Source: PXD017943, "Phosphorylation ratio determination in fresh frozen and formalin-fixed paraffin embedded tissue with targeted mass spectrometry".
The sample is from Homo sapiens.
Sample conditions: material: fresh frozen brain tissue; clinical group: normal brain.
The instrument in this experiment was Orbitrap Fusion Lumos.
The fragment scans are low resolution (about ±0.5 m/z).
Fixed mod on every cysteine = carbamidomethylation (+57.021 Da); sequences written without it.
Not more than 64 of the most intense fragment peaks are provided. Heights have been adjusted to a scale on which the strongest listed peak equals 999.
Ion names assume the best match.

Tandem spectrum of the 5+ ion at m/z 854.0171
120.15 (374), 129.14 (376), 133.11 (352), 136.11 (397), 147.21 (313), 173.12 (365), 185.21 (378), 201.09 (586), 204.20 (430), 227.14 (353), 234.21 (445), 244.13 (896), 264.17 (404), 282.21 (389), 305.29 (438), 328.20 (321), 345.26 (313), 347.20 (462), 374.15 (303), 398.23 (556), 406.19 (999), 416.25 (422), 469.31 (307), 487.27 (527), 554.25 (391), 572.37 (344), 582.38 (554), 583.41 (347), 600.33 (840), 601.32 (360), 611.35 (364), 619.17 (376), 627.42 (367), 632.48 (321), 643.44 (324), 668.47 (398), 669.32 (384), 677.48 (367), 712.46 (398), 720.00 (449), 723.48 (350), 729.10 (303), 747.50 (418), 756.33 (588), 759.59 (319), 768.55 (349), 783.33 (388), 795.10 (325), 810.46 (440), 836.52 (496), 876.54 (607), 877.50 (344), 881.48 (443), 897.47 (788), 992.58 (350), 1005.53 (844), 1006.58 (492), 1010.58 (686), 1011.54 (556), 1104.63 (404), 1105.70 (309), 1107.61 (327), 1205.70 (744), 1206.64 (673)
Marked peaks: -
Ranking: none found
Measured neutral mass: 4265.049 Da